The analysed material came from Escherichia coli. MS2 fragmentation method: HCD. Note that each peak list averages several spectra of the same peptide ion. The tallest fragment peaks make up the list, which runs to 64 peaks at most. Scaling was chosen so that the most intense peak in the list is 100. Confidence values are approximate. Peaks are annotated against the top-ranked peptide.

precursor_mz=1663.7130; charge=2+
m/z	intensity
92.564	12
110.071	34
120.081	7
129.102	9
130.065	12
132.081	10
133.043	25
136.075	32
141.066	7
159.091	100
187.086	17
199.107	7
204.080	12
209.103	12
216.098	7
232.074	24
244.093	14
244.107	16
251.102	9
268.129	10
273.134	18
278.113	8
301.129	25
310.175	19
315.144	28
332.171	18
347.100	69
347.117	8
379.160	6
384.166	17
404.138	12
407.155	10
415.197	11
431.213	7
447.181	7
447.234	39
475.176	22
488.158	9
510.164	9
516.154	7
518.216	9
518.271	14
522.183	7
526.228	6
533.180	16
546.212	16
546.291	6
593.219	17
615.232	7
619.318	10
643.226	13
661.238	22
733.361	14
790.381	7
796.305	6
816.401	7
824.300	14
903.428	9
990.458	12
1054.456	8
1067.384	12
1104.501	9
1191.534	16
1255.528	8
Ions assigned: 310.175 -> y_2, 447.234 -> y_3, 518.271 -> y_4, 619.318 -> y_5, 733.361 -> y_6, 1054.456 -> y_9, 1255.528 -> y_11, 315.144 -> b_3, 475.176 -> b_4, 546.212 -> b_5, 661.238 -> b_6, 824.300 -> b_7, 1067.384 -> b_9, 129.102 -> y_1-H2O, 816.401 -> y_7-CH4SO, 903.428 -> y_8-CH4SO, 990.458 -> y_9-CH4SO, 1104.501 -> y_10-CH4SO, 1191.534 -> y_11-CH4SO, 643.226 -> b_6-H2O, 447.181 -> a_4, 518.216 -> a_5, 796.305 -> a_7, 199.107 -> int. PT, 204.080 -> int. C[+57.0215]A-CO, 209.103 -> int. AH, 216.098 -> int. NT, 232.074 -> int. C[+57.0215]A, 244.093 -> int. NE, 244.107 -> int. GW, 273.134 -> int. HY-CO, 278.113 -> int. YN, 301.129 -> int. HY, 347.100 -> int. C[+57.0215]AD, 347.117 -> int. WC[+57.0215], 404.138 -> int. GWC[+57.0215], 407.155 -> int. YNE, 510.164 -> int. C[+57.0215]ADY, 522.183 -> int. DYNE, 533.180 -> int. WC[+57.0215]AD, 546.291 -> int. PTSFL, 110.071 -> imm. H, 120.081 -> imm. F, 133.043 -> imm. C(cam), 136.075 -> imm. Y, 159.091 -> imm. W
Best match: AGWC[+57.0215]ADYNEPTSFLNTMLSNSSM[+15.9949]NTAHYK [very likely]
PTMs: carbamidomethylation on C4 and oxidation on M23; Elemental formula: C142H208N38O49S3; Share of listed intensity explained: 81%; Bonds covered: 13 of 28; Protein match: Periplasmic oligopeptide-binding protein OppA (oppA, P23843)